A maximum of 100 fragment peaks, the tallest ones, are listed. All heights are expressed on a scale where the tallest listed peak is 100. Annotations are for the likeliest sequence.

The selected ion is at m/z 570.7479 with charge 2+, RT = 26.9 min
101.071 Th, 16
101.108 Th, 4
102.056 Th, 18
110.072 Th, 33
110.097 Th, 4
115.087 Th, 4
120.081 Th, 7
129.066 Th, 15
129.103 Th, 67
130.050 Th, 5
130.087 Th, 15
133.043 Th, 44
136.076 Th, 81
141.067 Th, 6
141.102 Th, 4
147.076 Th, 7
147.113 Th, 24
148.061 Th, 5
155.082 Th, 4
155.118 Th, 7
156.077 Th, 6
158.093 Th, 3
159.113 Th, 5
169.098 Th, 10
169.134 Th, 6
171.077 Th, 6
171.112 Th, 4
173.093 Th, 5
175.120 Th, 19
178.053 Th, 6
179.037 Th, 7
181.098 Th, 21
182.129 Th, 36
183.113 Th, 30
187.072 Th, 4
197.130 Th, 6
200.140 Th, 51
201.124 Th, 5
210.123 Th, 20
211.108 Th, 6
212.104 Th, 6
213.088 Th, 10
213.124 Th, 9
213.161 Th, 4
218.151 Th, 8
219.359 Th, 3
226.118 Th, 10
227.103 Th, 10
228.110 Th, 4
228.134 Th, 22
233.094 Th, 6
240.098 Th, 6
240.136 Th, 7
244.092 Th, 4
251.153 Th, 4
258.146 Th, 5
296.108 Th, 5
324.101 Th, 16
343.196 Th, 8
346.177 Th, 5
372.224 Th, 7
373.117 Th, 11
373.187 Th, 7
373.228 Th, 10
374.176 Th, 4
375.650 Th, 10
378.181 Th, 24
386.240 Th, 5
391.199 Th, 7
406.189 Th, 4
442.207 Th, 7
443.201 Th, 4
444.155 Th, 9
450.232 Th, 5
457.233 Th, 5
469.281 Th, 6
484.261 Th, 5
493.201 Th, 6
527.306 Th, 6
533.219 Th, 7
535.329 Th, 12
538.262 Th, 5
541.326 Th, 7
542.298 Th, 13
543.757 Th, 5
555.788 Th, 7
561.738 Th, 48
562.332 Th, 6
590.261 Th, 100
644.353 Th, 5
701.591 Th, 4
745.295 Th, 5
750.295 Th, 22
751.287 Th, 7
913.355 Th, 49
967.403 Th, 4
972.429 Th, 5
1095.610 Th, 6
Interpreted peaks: 147.113 y1 +K, 218.151 y2 +A, 378.181 y3 +C[+57.0215], 590.261 y5 +PD, 750.295 y6 +C[+57.0215], 375.650 y6^2, 913.355 y7 +Y, 228.134 b2 +QV, 391.199 b3 +Y, 129.103 y1-18, 130.087 y1-17, 201.124 y2-17, 210.123 b2-18, 211.108 b2-17, 373.187 b3-18, 533.219 b4-18, 745.295 b6-18, 101.071 a1, 200.140 a2, 561.738 precursor-18^2, 213.088 int(PD), 296.108 int(YC[+57.0215]-28), 324.101 int(YC[+57.0215]), 373.117 int(C[+57.0215]PD), 444.155 int(PDC[+57.0215]A), 101.108 imm. K, 133.043 imm. C(cam), 136.076 imm. Y
Call: QVYC[+57.0215]PDC[+57.0215]AK (99%)
PTMs: carbamidomethylation on C4 and carbamidomethylation on C7
Elemental formula: C47H73N13O16S2
Matched intensity: 56%
Bonds covered: 6 of 8
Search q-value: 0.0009
Measured neutral mass: 1139.481 Da
Peptide ends: one end was not made by the enzyme
Residues whose order the peaks leave open: Q1-V2, P5-D6

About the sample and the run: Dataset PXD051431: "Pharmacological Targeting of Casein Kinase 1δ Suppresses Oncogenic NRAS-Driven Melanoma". Species of origin: Homo sapiens. Digested with trypsin. The measurements used Q Exactive as the mass spectrometer and HCD for fragmentation.